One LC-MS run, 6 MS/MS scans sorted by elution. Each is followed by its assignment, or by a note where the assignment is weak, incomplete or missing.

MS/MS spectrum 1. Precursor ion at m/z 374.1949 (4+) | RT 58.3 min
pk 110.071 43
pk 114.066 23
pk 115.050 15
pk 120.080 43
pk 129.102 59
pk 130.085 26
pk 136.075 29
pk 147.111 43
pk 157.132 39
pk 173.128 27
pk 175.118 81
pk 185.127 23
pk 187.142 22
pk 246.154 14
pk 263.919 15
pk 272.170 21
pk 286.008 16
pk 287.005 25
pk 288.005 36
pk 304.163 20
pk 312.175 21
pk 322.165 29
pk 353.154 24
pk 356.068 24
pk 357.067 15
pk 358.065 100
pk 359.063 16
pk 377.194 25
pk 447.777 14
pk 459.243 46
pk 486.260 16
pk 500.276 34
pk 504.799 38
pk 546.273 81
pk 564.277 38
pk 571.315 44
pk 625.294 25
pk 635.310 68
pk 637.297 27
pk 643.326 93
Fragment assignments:
  175.118 y1 +R
  312.175 y2 +H
  459.243 y3 +F
  546.273 y4 +S
  643.326 y5 +P
  322.165 y5(2+)
  173.128 a2
  353.154 SGAH internal
  110.071 immonium H
  120.080 immonium F
ID: LSGAHIGNTPSFHR
P(correct): 90%
Monoisotopic mass: 1492.7535 Da
Cleavages seen: 5 of 13

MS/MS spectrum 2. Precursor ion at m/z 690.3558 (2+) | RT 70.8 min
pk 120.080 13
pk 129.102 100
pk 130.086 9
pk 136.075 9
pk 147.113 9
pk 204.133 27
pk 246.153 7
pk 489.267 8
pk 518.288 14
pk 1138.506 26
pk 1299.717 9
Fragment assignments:
  147.113 y1 +K
  204.133 y2 +G
  489.267 y5 +GDI
  1138.506 y10
  129.102 y1-H2O
  130.086 y1-NH3
  136.075 immonium Y
ID: KILEEYDGDIGK
P(correct): 90%
Monoisotopic mass: 1378.6980 Da
Cleavages seen: 4 of 11

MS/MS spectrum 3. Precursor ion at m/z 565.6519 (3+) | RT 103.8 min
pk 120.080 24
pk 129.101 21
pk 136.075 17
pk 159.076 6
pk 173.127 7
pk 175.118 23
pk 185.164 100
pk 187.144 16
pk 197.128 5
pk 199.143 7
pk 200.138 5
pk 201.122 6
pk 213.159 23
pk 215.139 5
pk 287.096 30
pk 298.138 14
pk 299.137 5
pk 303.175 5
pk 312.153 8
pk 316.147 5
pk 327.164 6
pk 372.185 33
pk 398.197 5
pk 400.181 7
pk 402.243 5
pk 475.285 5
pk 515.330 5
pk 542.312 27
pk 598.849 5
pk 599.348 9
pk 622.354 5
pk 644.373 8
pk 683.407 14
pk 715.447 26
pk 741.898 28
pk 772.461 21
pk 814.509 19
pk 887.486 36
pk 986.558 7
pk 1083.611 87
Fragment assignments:
  175.118 y1 +R
  402.243 y3 +LN
  515.330 y4 +I
  644.373 y5 +E
  772.461 y6 +K
  887.486 y7 +D
  986.558 y8 +V
  1083.611 y9 +P
  542.312 y9(2+)
  598.849 y10(2+) +L
  741.898 y14(2+)
  213.159 b2 +LV
  185.164 a2
  197.128 PV internal
  287.096 GGGD internal
  312.153 PVD internal
ID: LVGGGDLPVDKEILNR
P(correct): 99%
Monoisotopic mass: 1693.9363 Da
Cleavages seen: 10 of 15

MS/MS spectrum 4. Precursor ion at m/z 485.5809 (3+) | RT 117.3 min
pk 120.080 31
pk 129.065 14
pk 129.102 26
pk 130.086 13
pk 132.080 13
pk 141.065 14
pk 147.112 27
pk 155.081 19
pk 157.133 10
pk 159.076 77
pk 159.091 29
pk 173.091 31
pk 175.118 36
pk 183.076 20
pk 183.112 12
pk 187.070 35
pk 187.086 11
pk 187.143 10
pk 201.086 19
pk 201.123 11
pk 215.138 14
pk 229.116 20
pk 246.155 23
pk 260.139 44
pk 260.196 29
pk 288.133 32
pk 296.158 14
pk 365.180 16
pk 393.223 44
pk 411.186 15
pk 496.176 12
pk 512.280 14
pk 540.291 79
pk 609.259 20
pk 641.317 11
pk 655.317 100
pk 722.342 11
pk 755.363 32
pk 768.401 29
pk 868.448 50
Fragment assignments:
  147.112 y1 +K
  260.196 y2 +I
  512.280 y4 +HD
  641.317 y5 +E
  755.363 y6 +N
  868.448 y7 +L
  187.070 b2 +DA
  129.102 y1-H2O
  130.086 y1-NH3
  159.076 a2
  496.176 NEHD internal
  159.091 immonium W
ID: DAITWLNEHDIK
P(correct): 99%
Monoisotopic mass: 1453.7201 Da
Cleavages seen: 7 of 11

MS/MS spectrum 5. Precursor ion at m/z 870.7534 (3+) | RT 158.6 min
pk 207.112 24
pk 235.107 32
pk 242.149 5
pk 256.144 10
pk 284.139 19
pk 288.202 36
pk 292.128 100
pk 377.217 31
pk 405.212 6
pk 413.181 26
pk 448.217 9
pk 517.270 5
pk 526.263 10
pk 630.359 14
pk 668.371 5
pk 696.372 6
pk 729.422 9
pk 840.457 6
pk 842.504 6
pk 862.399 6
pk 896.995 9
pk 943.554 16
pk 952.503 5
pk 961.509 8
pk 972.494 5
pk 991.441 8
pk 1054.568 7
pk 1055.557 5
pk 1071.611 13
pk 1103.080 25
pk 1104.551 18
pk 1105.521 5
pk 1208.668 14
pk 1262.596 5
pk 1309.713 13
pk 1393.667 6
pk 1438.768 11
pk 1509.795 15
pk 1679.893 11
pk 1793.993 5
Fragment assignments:
  448.217 y3 +WDK
  862.399 y7
  991.441 y8 +E
  972.494 b9
  1393.667 b12 +YEE
ID: KSQTGLIDEYEEILEDEGIWDK
P(correct): 60%
Other contenders: another sequence or form (prob. 40%)
Apparently also in the isolation window: YAGLPWELGLAETHQTLVLNDLR/3 at m/z 870.46, with b2 235.107, y2 288.202, b3 292.128, b4 405.212, y5 630.359, y12 1438.768

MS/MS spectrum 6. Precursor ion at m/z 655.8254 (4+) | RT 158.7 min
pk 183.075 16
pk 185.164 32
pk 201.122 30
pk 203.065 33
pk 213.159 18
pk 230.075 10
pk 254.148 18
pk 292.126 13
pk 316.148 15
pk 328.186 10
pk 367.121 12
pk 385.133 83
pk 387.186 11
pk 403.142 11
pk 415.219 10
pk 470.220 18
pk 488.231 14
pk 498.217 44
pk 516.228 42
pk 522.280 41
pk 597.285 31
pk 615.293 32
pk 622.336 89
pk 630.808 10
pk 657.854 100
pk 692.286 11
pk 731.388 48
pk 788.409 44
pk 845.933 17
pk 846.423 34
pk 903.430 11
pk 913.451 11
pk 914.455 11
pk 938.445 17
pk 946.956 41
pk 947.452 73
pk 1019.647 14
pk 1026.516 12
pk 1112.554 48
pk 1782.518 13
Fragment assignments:
  522.280 y9(2+)
  622.336 y11(2+) +SI
  657.854 y12(2+) +A
  731.388 y13(2+) +F
  788.409 y14(2+) +N
  903.430 y16(2+) +DD
  946.956 y17(2+) +S
  403.142 b4
  516.228 b5 +I
  615.293 b6 +V
  913.451 y8-NH3
  1026.516 y9-NH3
  938.445 y17-NH3(2+)
  183.075 b2-H2O
  385.133 b4-H2O
  498.217 b5-H2O
  597.285 b6-H2O
  488.231 a5
  185.164 IV-CO internal
  201.122 LS internal
  203.065 SD internal
  213.159 IV internal
  230.075 DN internal
  316.148 SDI internal
  328.186 DIV internal
  387.186 ASDI internal
  415.219 SDIV internal
  914.455 y8-NH3 13C
  947.452 y17(2+) 13C
ID: EASDIVLSDDNFASILNAVEEGRR
P(correct): 90%
Monoisotopic mass: 2619.2776 Da
Cleavages seen: 10 of 23

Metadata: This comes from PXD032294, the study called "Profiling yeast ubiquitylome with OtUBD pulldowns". Sample origin: Saccharomyces cerevisiae. Recorded for this sample: material: whole cell lysate, affinity pulldown eluate; medium: YPD; time: mid-exponential phase. The sample was digested using trypsin. MS instrument: Q Exactive.